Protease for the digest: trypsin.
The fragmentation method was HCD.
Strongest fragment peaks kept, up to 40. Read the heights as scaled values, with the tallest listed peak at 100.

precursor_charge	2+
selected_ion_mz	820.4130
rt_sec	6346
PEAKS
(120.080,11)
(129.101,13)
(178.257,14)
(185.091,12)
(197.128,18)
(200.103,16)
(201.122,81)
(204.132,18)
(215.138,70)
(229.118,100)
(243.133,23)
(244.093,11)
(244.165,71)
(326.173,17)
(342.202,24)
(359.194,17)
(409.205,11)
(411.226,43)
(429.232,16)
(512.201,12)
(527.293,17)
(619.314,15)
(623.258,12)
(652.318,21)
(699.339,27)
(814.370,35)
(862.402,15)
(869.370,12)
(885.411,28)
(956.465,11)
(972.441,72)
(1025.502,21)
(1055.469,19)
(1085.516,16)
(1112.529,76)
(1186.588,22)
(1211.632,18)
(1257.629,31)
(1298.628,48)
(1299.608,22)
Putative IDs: {"DLLSVSYNEFIDPK": "firm, 99%"}
PTMs: none
Chemical formula: C75H114N16O25
Error: -1.6 ppm
Explained intensity: 48%
Bonds covered: 7 of 13
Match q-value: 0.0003
Neutral mass: 1638.811 Da
Order taken from the database: D1-L2, Y7-I11, P13-K14
Peaks accounted for: 120.080: imm(F), 129.101: y1-18, 201.122: a2, 229.118: b2, 244.093: int(NE), 244.165: y2, 326.173: int(IDP), 342.202: b3, 359.194: y3, 411.226: b4-18, 429.232: b4, 1025.502: y8, 1112.529: y9, 1298.628: y11